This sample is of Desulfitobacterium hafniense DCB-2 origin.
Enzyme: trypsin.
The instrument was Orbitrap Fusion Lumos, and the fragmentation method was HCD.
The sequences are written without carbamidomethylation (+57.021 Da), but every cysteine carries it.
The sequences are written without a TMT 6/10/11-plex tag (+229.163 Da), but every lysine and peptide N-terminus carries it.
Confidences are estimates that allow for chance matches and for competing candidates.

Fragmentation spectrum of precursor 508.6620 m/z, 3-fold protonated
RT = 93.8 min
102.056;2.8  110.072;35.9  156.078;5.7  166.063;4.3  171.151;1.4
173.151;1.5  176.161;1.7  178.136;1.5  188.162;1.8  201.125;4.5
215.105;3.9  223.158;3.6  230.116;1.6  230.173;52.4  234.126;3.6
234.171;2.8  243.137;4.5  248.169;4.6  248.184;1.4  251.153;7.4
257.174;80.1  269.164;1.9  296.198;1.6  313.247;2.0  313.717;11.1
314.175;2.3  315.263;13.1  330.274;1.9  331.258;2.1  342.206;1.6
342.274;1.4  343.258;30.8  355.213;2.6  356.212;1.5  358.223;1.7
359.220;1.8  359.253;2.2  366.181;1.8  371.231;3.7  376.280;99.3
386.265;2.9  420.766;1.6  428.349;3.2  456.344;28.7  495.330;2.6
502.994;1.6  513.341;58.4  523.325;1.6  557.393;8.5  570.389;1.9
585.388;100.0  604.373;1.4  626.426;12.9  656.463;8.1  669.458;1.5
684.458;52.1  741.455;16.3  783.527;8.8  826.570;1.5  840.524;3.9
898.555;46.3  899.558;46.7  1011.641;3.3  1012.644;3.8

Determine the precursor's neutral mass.
By the relation M = (m/z − 1.00728) × 3, M is 1522.964 Da.

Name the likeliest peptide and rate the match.
- IIEVVDLHK [99%]

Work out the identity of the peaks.
376.280 y1, 513.341 y2, 257.174 y2^2+, 626.426 y3, 313.717 y3^2+, 741.455 y4, 371.231 y4^2+, 840.524 y5, 420.766 y5^2+, 343.258 b1, 456.344 b2, 585.388 b3, 684.458 b4, 783.527 b5, 898.555 b6, 1011.641 b7, 359.253 y1-17, 495.330 y2-18, 315.263 a1, 428.349 a2, 557.393 a3, 656.463 a4, 215.105 int. VD, 223.158 int. LH-28, 243.137 int. IE, 251.153 int. LH, 314.175 int. VVD, 342.206 int. IEV, 366.181 int. DLH, 102.056 immonium E, 110.072 immonium H, 230.173 whole tag, 899.558 b6 isotope, 1012.644 b7 isotope

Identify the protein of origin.
ABC transporter related (Dhaf_3238, B8G1K4), residues 4 to 12.